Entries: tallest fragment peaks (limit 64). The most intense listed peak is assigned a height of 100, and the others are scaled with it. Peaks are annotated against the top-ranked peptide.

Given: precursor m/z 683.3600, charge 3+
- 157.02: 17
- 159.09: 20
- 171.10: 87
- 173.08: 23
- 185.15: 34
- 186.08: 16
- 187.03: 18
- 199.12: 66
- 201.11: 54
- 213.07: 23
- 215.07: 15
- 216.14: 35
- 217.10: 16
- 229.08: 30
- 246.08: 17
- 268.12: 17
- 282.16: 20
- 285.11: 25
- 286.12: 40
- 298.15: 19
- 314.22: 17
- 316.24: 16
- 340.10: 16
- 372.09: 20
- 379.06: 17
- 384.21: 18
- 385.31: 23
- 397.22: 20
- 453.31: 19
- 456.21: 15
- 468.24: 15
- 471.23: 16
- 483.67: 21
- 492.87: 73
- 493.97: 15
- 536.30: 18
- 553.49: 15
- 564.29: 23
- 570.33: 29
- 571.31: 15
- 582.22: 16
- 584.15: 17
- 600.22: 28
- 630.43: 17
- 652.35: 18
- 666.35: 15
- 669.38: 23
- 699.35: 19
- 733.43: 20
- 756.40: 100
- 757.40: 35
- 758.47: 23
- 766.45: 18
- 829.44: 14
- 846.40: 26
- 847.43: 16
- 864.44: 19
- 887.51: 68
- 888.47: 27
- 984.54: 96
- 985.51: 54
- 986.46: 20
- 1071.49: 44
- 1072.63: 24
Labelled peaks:
y_7: 756.40
y_9: 984.54
a_2: 171.10
y_9++: 492.87
y_8: 887.51
b_2: 199.12
y_9 isotope: 985.51
y_10: 1071.49
y_2 or b_3: 286.12
y_7 isotope: 757.40
y_5: 570.33
y_8 isotope: 888.47
b_8-H2O: 846.40
y_10 isotope: 1072.63
y_6: 669.38
y_3: 385.31
b_4-NH3: 397.22
b_8: 864.44
y_6-NH3: 652.35
y_10++: 536.30
b_3-H2O or y_2-H2O: 268.12
y_4: 456.21
Putative peptide: VVSQYSSLLSPMSVNAVMK(+8)
Confidence in the match: 0.99
Competing matches: none close
Mods: a heavy SILAC label on K19; Molecular formula: C83[13C]6H150N20[15N]2O28S2; Backbone bonds with an ion: 10 of 18; From protein: T-complex protein 1 subunit delta (CCT4, P50991); Species: Homo sapiens; Observed mass: 2047.058 Da

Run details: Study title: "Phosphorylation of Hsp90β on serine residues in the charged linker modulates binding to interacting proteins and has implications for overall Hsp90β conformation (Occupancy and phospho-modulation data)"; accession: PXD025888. The sample was sourced from Homo sapiens. Tandem mass spectra were obtained on Orbitrap Fusion. Fragment masses are of low resolution, good to about 0.5 m/z.